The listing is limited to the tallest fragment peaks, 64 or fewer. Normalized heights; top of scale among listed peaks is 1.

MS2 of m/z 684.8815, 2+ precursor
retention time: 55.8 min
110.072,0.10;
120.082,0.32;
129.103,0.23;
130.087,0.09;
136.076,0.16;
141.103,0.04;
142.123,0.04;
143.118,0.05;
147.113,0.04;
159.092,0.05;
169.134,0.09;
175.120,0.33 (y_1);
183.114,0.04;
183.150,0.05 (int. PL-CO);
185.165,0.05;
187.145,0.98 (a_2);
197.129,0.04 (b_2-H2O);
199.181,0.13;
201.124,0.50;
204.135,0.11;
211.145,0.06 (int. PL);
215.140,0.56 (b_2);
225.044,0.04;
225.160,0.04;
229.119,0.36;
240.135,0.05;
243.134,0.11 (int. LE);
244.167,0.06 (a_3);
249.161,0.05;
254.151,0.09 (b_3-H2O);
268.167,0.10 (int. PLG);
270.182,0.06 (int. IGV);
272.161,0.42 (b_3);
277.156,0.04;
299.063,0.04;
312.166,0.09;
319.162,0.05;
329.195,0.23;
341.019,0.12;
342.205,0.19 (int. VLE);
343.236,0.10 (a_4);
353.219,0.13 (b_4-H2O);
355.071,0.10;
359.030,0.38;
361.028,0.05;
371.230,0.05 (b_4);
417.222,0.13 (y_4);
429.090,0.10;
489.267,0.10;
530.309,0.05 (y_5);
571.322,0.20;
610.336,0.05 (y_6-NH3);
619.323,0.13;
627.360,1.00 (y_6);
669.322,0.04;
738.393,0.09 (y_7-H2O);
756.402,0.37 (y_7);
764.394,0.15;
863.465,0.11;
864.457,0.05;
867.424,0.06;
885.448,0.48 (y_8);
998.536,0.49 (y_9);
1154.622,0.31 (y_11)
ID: TIGVLEEPLGNAR 99%
Modifications: none; Chemical formula: C59H101N17O20; Monoisotopic mass: 1367.7409 Da; Share of listed intensity explained: 58%; Protein match: Serine/threonine-protein phosphatase 6 regulatory subunit 2 (PPP6R2, O75170); Location: 331-343; Taxon: Homo sapiens; Order taken from the database: T1-I2, G10-A12

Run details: Taxon: Homo sapiens. Peptides were fragmented with HCD.